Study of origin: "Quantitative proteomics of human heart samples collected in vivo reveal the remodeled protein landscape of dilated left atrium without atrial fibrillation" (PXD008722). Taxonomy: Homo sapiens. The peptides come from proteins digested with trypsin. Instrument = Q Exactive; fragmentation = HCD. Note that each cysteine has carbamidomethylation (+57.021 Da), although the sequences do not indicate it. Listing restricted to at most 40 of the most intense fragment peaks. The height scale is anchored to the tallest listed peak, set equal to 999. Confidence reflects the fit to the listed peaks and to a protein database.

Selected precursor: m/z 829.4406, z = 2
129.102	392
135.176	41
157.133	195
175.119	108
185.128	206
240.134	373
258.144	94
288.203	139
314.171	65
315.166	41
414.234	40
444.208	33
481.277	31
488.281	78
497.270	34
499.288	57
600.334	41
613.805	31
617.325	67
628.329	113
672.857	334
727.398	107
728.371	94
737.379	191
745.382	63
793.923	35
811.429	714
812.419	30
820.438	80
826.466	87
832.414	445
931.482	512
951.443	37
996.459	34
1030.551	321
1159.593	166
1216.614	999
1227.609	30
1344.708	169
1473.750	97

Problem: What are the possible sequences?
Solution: AIEKGEVVSQEAELR (confidence 0.99)

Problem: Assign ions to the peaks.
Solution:
  157.133 a2
  175.119 y1
  185.128 b2
  240.134 int EK-H2O
  258.144 int EK
  288.203 y2
  314.171 b3
  315.166 int EKG
  414.234 int KGEV
  444.208 int EKGE
  481.277 b5-H2O
  488.281 y4
  499.288 b5
  600.334 a6
  617.325 y5
  628.329 b6
  672.857 y12^2
  727.398 b7
  737.379 y13^2
  745.382 y6
  793.923 y14^2
  820.438 precursor-H2O^2
  826.466 b8
  832.414 y7
  931.482 y8
  1030.551 y9
  1159.593 y10
  1216.614 y11
  1344.708 y12
  1473.750 y13

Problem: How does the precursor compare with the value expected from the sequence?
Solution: Using the theoretical m/z of 829.4414, one obtains an error of -1.0 ppm.

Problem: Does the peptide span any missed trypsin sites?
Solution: The missed-cleavage count is 1, with no cut after K4.